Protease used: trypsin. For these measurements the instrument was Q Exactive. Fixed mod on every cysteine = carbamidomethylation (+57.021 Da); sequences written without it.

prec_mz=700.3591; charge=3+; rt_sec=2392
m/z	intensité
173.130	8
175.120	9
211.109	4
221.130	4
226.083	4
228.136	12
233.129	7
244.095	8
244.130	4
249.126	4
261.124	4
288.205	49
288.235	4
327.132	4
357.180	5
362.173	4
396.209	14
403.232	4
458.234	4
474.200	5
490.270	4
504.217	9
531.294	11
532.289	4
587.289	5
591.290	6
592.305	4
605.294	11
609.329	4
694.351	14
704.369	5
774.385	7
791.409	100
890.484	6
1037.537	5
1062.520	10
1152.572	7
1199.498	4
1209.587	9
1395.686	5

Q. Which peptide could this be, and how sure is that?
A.
1. INETFVDKDFVPYQDIR	confident

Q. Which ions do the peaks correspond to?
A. 175.120 [y1]; 288.205 [y2]; 403.232 [y3]; 531.294 [y4]; 694.351 [y5]; 791.409 [y6]; 396.209 [y6^2]; 890.484 [y7]; 1037.537 [y8]; 1152.572 [y9]; 1395.686 [y11]; 228.136 [b2]; 357.180 [b3]; 458.234 [b4]; 605.294 [b5]; 704.369 [b6]; 1062.520 [b9]; 1209.587 [b10]; 774.385 [y6-NH3]; 211.109 [b2-NH3]; 587.289 [b5-H2O]; 221.130 [internal TF-CO]; 226.083 [internal NE-H2O]; 233.129 [internal PY-CO]; 244.095 [internal NE]; 244.130 [internal DK]; 249.126 [internal TF]; 261.124 [internal PY]; 362.173 [internal FVD]; 490.270 [internal FVDK]

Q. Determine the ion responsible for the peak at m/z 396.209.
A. mz=396.209; ion=y6^2; description=the last 6 residues (PYQDIR), charge 2+

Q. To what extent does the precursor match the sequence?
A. The deviation from the calculated m/z of 700.3530 is +8.7 ppm.

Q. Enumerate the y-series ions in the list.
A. y1, y2, y3, y4, y5, y6, y7, y8, y9 and y11.

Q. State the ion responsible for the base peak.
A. The peak at m/z 791.409 is y6: the last 6 residues (PYQDIR), charge 1+.